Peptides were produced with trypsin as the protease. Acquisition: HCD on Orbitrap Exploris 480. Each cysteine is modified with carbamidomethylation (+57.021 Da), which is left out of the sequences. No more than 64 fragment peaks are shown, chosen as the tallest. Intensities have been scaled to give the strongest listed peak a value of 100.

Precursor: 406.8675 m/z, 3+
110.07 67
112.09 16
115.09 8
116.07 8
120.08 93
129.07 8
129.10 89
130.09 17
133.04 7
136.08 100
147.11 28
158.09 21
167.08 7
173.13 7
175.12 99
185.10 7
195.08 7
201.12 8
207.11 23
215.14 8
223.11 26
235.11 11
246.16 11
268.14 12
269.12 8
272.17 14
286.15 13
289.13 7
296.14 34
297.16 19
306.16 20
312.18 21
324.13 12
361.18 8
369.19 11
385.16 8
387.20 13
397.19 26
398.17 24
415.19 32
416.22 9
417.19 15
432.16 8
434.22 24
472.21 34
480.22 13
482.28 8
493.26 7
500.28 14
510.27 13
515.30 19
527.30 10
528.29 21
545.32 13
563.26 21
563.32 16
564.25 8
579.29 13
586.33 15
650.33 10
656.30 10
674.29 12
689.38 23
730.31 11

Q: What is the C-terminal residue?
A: Arginine (R).

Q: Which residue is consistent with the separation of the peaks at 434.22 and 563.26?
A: Gap: 129.04 | Match: glutamate (E) | Residue mass: 129.04

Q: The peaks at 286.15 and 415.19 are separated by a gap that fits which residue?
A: Taking the difference yields 129.04, in agreement with glutamate (E), residue mass 129.04.

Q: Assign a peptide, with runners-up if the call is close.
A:
  ERELQEQMR	almost certain, 99%

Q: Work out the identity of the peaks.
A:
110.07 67 n/a
112.09 16 Imm-R-NH3
115.09 8 n/a
116.07 8 n/a
120.08 93 n/a
129.07 8 n/a
129.10 89 n/a
130.09 17 n/a
133.04 7 n/a
136.08 100 n/a
147.11 28 n/a
158.09 21 y1-NH3
167.08 7 n/a
173.13 7 n/a
175.12 99 y1
185.10 7 n/a
195.08 7 n/a
201.12 8 n/a
207.11 23 n/a
215.14 8 n/a
223.11 26 n/a
235.11 11 n/a
246.16 11 n/a
268.14 12 b2-H2O
269.12 8 b2-NH3
272.17 14 n/a
286.15 13 b2
289.13 7 y2-NH3
296.14 34 n/a
297.16 19 n/a
306.16 20 y2
312.18 21 n/a
324.13 12 n/a
361.18 8 n/a
369.19 11 n/a
385.16 8 n/a
387.20 13 a3
397.19 26 b3-H2O
398.17 24 b3-NH3
415.19 32 b3
416.22 9 n/a
417.19 15 y3-NH3
432.16 8 n/a
434.22 24 y3
472.21 34 n/a
480.22 13 n/a
482.28 8 n/a
493.26 7 n/a
500.28 14 n/a
510.27 13 b4-H2O
515.30 19 n/a
527.30 10 n/a
528.29 21 n/a
545.32 13 n/a
563.26 21 y4
563.32 16 n/a
564.25 8 n/a
579.29 13 n/a
586.33 15 n/a
650.33 10 n/a
656.30 10 n/a
674.29 12 y5-NH3
689.38 23 n/a
730.31 11 n/a